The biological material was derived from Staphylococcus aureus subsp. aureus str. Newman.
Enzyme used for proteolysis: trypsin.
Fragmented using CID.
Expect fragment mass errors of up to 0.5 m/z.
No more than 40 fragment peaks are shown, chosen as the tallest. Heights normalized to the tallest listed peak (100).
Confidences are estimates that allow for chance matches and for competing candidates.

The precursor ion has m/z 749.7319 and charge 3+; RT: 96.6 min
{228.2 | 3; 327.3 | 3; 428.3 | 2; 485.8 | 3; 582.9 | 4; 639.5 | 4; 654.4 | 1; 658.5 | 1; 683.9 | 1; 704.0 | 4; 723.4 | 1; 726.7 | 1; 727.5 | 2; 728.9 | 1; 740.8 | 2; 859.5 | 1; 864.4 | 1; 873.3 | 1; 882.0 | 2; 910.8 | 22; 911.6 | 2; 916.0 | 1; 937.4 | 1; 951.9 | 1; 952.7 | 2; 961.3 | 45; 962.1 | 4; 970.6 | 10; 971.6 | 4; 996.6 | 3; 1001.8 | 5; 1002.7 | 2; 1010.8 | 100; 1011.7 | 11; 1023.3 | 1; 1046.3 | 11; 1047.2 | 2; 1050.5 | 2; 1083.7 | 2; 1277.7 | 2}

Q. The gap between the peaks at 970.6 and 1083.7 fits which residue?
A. For a gap of 113.1, the match is leucine or isoleucine (L/I), with residue mass 113.1.

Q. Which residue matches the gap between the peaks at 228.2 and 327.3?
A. They sit 99.1 apart, and that matches valine (V) (residue mass 99.1).

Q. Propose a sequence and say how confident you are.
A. [Carbamidomethyl]-VAVTGQMHGPELPNTIEVLGK, strong, 85%

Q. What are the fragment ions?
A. y6 658.5 | y9 970.6 | y9++ 485.8 | y10 1083.7 | y17++ 910.8 | y18++ 961.3 | y19++ 1010.8 | y20++ 1046.3 | b2 228.2 | b3 327.3 | b4 428.3 | b11++ 582.9 | b12 1277.7 | b12++ 639.5 | y19-H2O++ 1001.8 | b7-NH3 727.5 | y9 iso1 971.6

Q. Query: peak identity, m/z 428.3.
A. That peak, m/z 428.3, is b4: the first 4 residues (VAVT), charge 1+.

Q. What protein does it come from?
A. Glutamate--tRNA ligase (gltX, A6QEI0), residues 453 to 473.

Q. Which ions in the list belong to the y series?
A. y6, y9, y10, y17, y18, y19 and y20.